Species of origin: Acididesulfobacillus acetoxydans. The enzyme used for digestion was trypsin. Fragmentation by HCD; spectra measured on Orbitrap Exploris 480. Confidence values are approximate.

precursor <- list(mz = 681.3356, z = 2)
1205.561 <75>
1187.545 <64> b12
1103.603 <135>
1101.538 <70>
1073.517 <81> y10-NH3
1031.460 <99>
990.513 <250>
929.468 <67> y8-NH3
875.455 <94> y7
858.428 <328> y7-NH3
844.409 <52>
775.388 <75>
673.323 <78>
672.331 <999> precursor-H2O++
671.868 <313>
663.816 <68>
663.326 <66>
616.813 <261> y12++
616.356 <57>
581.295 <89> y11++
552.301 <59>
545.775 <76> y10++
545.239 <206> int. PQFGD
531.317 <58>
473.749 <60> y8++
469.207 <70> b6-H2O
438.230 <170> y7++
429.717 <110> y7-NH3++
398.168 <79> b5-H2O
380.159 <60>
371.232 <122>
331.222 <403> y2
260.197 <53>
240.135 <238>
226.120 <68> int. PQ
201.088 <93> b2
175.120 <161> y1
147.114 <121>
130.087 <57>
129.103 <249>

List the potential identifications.
EAAGSAPQFGDRR, probability 99%
Further peaks fit a co-eluting peptide: EKISKEDAEALK, charge 2, m/z 680.87; its peaks: y1 147.11, y2 260.20, b3 371.23, y5 531.32, y7 775.39, y9 990.51, y10 1103.60